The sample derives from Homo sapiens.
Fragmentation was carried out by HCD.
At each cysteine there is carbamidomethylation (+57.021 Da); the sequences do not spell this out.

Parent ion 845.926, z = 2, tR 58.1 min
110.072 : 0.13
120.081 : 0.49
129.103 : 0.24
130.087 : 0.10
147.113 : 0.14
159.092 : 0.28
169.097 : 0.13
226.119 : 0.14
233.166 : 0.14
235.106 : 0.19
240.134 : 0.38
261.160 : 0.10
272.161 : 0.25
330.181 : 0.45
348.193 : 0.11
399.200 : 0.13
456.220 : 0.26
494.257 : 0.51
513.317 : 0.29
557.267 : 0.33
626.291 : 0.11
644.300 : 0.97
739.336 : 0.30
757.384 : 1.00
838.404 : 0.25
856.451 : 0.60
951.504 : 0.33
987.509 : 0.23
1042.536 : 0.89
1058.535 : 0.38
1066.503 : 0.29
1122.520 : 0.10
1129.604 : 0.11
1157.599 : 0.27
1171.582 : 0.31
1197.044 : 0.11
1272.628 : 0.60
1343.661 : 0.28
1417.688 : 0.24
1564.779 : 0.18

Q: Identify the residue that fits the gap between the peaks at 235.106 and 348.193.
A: Gap of 113.087 observed, consistent with residue mass 113.084 for leucine or isoleucine (L/I).

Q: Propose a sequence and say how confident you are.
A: FSLATEWVISTGHDK 99%

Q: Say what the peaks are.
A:
147.113  y1
399.200  y3
456.220  y4
557.267  y5
644.300  y6
757.384  y7
856.451  y8
1042.536  y9
1171.582  y10
1272.628  y11
1343.661  y12
235.106  b2
348.193  b3
129.103  y1-H2O
130.087  y1-NH3
626.291  y6-H2O
330.181  b3-H2O
272.161  internal SLA
110.072  immonium H
120.081  immonium F
159.092  immonium W

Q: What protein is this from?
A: WD repeat and FYVE domain-containing protein 1 (WDFY1, Q8IWB7), residues 122 to 136.

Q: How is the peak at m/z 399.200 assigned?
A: At m/z 399.200: y3, corresponding to the last 3 residues (HDK), charge 1+.

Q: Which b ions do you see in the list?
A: b2 and b3.